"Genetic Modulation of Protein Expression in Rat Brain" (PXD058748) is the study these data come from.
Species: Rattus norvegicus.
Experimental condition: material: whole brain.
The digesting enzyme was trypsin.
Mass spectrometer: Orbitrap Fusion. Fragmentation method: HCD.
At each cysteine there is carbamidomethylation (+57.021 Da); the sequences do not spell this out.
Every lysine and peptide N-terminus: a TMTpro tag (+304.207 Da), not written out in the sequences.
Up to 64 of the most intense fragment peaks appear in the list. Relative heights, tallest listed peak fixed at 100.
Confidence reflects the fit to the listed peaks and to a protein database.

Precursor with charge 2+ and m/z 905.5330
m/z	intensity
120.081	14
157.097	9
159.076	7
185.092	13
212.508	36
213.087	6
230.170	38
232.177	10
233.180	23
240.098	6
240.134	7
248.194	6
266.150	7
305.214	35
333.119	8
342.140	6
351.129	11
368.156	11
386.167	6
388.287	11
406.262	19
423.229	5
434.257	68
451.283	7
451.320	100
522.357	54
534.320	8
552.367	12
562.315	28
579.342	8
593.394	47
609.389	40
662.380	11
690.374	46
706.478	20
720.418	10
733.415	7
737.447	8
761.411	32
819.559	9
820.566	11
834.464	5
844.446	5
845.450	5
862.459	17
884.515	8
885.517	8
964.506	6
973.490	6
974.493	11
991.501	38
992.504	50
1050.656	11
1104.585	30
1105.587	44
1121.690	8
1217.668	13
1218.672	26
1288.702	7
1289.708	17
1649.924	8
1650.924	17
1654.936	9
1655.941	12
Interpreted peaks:
451.320	y1+
522.357	y2+
593.394	y3+
706.478	y4+
819.559	y5+
434.257	b1+
562.315	b2+
690.374	b3+
761.411	b4+
862.459	b5+
991.501	b6+
1104.585	b7+
1217.668	b8+
1288.702	b9+
844.446	b5-H2O+
973.490	b6-H2O+
406.262	a1+
534.320	a2+
662.380	a3+
733.415	a4+
834.464	a5+
305.214	cleaved tag
845.450	b5-H2O+ 13C
Candidate sequences:
1) EQQATELLAAK, 99%
Formula: C67[13C]14H138N16[15N]4O25; Calculated mass: 1809.0493 Da; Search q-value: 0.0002; Species: Rattus norvegicus; Order not fixed by the main ion series: none